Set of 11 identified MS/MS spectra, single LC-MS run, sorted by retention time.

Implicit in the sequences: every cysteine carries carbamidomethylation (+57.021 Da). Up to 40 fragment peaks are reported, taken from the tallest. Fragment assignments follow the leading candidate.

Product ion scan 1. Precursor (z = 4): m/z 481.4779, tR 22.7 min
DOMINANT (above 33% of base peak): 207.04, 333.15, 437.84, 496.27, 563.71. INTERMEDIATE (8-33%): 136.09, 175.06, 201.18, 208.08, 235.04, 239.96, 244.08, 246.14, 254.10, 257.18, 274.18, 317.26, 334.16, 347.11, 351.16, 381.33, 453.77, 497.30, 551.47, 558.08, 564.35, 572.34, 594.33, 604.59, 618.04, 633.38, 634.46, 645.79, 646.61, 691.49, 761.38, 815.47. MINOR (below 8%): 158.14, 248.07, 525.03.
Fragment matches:
- 175.06: y1 +R
- 246.14: y2 +A
- 333.15: y3 +S
- 496.27: y4 +Y
- 633.38: y5 +H
- 317.26: y5^2+
- 761.38: y7 +GA
- 381.33: y7^2+
- 437.84: y8^2+ +L
- 235.04: b2 +AY
- 158.14: y1-17
- 207.04: a2
- 563.71: y10^2+ or y14^3+
- 645.79: b11^2+ or y11^2+
- 136.09: imm. Y
- 497.30: y4 isotope
Suggested sequence: AYQDRYHDLGAHYSAR [firm]
Explained intensity: 64%

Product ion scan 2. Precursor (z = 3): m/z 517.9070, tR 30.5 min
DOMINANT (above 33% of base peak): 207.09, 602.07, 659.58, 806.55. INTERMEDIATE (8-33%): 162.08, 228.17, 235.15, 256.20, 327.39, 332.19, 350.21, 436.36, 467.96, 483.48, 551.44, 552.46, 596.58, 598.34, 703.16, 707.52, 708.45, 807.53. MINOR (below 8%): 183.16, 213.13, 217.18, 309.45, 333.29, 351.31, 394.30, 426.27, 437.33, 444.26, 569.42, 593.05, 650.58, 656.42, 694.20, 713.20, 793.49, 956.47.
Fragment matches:
- 426.27: y4
- 596.58: y6 +VA
- 602.07: y12^2+
- 659.58: y13^2+ +D
- 235.15: b2 +FS
- 350.21: b3 +D
- 793.49: b8
- 956.47: b9 +Y
- 593.05: y12-18^2+
- 650.58: y13-18^2+
- 217.18: b2-18
- 332.19: b3-18
- 207.09: a2
- 703.16: y14^2+ or b14^2+
- 351.31: b3 isotope
Suggested sequence: FSDPSGSDYVAAAHK [firm]
Explained intensity: 52%

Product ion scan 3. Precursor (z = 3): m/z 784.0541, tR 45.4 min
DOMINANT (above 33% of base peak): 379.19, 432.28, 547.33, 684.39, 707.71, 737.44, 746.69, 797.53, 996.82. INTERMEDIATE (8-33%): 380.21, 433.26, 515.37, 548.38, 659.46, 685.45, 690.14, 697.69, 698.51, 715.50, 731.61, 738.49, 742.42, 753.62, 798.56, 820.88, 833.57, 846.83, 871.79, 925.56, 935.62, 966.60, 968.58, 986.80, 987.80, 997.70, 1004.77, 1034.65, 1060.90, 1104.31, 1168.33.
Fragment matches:
- 379.19: y3 +FGR
- 737.44: y7
- 690.14: y12^2+
- 746.69: y13^2+ +I
- 846.83: y15^2+ +TV
- 996.82: y18^2+ +GGW
- 1060.90: y19^2+ +K
- 707.71: y19^3+
- 659.46: b6
- 986.80: b18^2+
- 742.42: b7-18
- 380.21: y3 isotope
- 738.49: y7 isotope
Suggested sequence: TEKGGWTVIQNRQDGSVDFGR [good]
Explained intensity: 43%

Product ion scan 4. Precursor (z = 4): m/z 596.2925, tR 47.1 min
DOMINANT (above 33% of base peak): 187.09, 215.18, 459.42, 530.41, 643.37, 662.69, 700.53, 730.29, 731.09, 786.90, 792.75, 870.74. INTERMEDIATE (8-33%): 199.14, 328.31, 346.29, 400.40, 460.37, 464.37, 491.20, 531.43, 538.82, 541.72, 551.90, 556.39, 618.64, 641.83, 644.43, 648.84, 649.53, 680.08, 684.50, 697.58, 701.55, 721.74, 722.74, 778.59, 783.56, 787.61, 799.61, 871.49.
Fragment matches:
- 346.29: y3 +QAK
- 459.42: y4 +L
- 530.41: y5 +A
- 643.37: y6 +L
- 700.53: y7 +G
- 799.61: y8 +V
- 400.40: y8^2+
- 684.50: b11^2+
- 792.75: b13^2+ +SE
- 870.74: b15^2+ +VG
- 618.64: b16^3+ +L
- 680.08: b18^3+ +AL
- 328.31: y3-18
- 783.56: b13-18^2+
- 460.37: y4 isotope
- 531.43: y5 isotope
- 644.43: y6 isotope
- 701.55: y7 isotope
Suggested sequence: HIDCAHVYQNESEVGLALQAK [good]
Explained intensity: 49%

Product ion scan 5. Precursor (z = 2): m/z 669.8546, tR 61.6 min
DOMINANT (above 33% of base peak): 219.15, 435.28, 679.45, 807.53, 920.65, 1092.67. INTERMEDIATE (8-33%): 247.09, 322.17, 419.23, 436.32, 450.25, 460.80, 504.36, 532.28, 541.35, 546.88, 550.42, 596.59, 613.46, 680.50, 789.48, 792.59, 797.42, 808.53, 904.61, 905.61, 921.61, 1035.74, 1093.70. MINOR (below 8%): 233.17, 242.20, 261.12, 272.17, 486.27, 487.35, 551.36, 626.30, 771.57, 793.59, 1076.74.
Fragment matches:
- 322.17: y2 +FR
- 435.28: y3 +L
- 550.42: y4 +D
- 679.45: y5 +E
- 807.53: y6 +K
- 920.65: y7 +I
- 460.80: y7^2+
- 1035.74: y8 +D
- 1092.67: y9 +G
- 546.88: y9^2+
- 596.59: y10^2+ +V
- 247.09: b2 +FV
- 419.23: b4 +GD
- 532.28: b5 +I
- 789.48: b7 +KE
- 904.61: b8 +D
- 771.57: b7-18
- 219.15: a2
- 504.36: a5
- 436.32: y3 isotope
- 551.36: y4 isotope
- 680.50: y5 isotope
- 808.53: y6 isotope
- 905.61: b8 isotope
- 921.61: y7 isotope
- 1093.70: y9 isotope
Suggested sequence: FVGDIKEDLFR [firm]
Explained intensity: 83%

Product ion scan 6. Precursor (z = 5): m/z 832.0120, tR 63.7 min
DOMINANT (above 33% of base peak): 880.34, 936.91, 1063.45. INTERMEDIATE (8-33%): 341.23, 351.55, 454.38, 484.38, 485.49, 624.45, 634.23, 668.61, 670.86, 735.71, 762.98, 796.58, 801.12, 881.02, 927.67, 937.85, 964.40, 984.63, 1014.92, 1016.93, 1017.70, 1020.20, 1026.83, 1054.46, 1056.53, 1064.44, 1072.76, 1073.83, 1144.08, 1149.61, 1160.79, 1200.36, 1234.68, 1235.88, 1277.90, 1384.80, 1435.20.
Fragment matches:
- 670.86: y11^2+
- 1063.45: y18^2+
- 1277.90: y22^2+
- 624.45: b6
- 341.23: b7^2+ +G
- 880.34: b17^2+
- 936.91: b18^2+ +L
- 1144.08: b22^2+
- 927.67: b18-18^2+
Suggested sequence: KPPDADGCLHADPDLGVLCPTGCQLQDTLVKQERPVR [good]
Explained intensity: 41%

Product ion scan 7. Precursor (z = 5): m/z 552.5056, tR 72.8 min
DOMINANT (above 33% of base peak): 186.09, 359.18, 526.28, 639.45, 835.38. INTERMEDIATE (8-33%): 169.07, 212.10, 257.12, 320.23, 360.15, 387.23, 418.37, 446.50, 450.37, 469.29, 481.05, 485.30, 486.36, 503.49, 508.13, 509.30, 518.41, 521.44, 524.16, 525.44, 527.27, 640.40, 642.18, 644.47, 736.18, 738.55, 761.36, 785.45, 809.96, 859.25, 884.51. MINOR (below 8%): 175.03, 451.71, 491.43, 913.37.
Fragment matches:
- 469.29: y5
- 526.28: y6 +G
- 639.45: y7 +I
- 320.23: y7^2+
- 738.55: y8 +V
- 835.38: y9 +P
- 418.37: y9^2+
- 491.43: y15^3+
- 186.09: b2 +AN
- 257.12: b3 +A
- 644.47: b12^2+
- 913.37: b17^2+
- 169.07: b2-17
- 387.23: b4-17
- 485.30: b5-18
- 527.27: y6 isotope
- 640.40: y7 isotope
Suggested sequence: ANAFVAELKDLDPARVNVPVIGGHAGK [good]
Explained intensity: 59%

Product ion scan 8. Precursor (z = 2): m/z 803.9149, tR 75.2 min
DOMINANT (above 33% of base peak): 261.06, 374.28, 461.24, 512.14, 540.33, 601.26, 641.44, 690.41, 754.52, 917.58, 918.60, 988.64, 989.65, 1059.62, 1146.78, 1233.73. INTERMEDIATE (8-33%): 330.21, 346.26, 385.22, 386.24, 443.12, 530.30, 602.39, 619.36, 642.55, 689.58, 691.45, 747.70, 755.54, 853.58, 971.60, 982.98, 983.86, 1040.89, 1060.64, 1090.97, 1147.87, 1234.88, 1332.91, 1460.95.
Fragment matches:
- 540.33: y4
- 641.44: y5 +T
- 754.52: y6 +L
- 917.58: y7 +Y
- 988.64: y8 +A
- 1059.62: y9 +A
- 1146.78: y10 +S
- 1233.73: y11 +S
- 747.70: y13^2+ +FL
- 261.06: b2 +[Acetyl]-AF
- 374.28: b3 +L
- 461.24: b4 +S
- 619.36: b6 +SA
- 690.41: b7 +A
- 853.58: b8 +Y
- 385.22: y3-18
- 386.24: y3-17
- 971.60: y8-17
- 530.30: b5-18
- 346.26: a3
- 642.55: y5 isotope
- 691.45: b7 isotope
- 755.54: y6 isotope
- 918.60: y7 isotope
- 989.65: y8 isotope
- 1060.64: y9 isotope
- 1147.87: y10 isotope
- 1234.88: y11 isotope
Suggested sequence: [Acetyl]-AFLSSAAYLTHQQK [firm]
Explained intensity: 79%

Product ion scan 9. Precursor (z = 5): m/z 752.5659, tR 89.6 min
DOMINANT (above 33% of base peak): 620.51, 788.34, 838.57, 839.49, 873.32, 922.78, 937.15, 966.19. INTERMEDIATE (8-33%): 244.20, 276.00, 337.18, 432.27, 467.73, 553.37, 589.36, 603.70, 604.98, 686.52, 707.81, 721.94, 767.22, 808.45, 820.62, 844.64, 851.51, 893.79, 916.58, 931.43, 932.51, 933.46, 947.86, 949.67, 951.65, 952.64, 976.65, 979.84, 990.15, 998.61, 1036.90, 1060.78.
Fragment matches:
- 788.34: y13^2+
- 844.64: y14^2+ +L
- 873.32: y15^2+ +G
- 922.78: y16^2+ +V
- 1060.78: y18^2+ +YL
- 707.81: y18^3+
- 851.51: y22^3+
- 937.15: y24^3+ +QE
- 998.61: y26^3+ +AL
- 620.51: b6
- 838.57: b8 +M[Oxidation]A
- 951.65: b9 +L
- 1036.90: b19^2+
- 432.27: b4-18
- 949.67: b17-18^2+
- 820.62: b8-18 or b15^2+
- 839.49: b8 isotope
Suggested sequence: FQSSAVM[Oxidation]ALQEACEAYLVGLFEDTNLCAIHAKR [good]
Explained intensity: 59%

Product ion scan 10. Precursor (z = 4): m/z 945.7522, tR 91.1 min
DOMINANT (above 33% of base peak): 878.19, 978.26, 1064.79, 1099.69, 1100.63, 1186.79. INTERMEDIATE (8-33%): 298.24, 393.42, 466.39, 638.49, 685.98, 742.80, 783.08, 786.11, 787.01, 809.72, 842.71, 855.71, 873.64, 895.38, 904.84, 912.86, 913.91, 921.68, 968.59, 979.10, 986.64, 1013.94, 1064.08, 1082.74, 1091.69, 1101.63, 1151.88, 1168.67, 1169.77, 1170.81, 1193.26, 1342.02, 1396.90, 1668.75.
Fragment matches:
- 685.98: y12^2+
- 786.11: y14^2+ +SL
- 842.71: y15^2+ +L
- 921.68: y17^2+ +SA
- 978.26: y18^2+ +L
- 1064.08: y20^2+ +TA
- 873.64: b9
- 986.64: b10 +L
- 1186.79: b12 +LS
- 1396.90: b14 +PL
- 878.19: b18^2+
- 1082.74: b11-17
- 1168.67: b12-18
- 904.84: b19-18^2+
- 742.80: y13^2+ or b15^2+
- 968.59: b10-18 or y8-17
- 1013.94: y19^2+ or b21^2+
- 1099.69: b11 or y21^2+
- 1169.77: b12-18 isotope
Suggested sequence: SGESPTTNVLLSPLSVATALSALSLGAEQRTESSIHR [good]
Explained intensity: 60%

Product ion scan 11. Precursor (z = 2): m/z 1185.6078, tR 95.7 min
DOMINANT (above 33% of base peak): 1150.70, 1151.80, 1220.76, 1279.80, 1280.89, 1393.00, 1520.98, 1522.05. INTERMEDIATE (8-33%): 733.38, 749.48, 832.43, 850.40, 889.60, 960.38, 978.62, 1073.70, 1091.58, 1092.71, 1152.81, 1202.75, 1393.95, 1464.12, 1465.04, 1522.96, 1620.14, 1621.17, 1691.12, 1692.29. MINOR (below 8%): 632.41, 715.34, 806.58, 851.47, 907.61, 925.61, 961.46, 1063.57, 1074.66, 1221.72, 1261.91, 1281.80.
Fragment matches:
- 925.61: y7
- 1150.70: y9 +PQ
- 1279.80: y10 +E
- 1393.00: y11 +L
- 1464.12: y12 +A
- 1520.98: y13 +G
- 1620.14: y14 +V
- 1691.12: y15 +A
- 850.40: b9
- 907.61: b10 +G
- 978.62: b11 +A
- 1091.58: b12 +L
- 1220.76: b13 +E
- 1261.91: y10-18
- 733.38: b8-18
- 832.43: b9-18
- 889.60: b10-18
- 1073.70: b12-18
- 1202.75: b13-18
- 1063.57: a12
- 851.47: b9 isotope
- 1074.66: b12-18 isotope
- 1092.71: b12 isotope
- 1151.80: y9 isotope
- 1221.72: b13 isotope
- 1280.89: y10 isotope
- 1393.95: y11 isotope
- 1465.04: y12 isotope
- 1522.05: y13 isotope
- 1621.17: y14 isotope
- 1692.29: y15 isotope
Suggested sequence: TADGGFMAVGALEPQFYELLIK [good]
Explained intensity: 91%

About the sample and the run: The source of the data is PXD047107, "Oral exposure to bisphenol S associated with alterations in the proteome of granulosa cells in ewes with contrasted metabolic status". In terms of species, the sample is from Ovis aries. Sample conditions: strain: Ile-de-France; material: granulosa cells from preovulatory follicles; fraction: gel band 3. Protein digestion was performed with trypsin. Source instrument: LTQ Orbitrap Velos. Expect fragment mass errors of up to 0.5 m/z.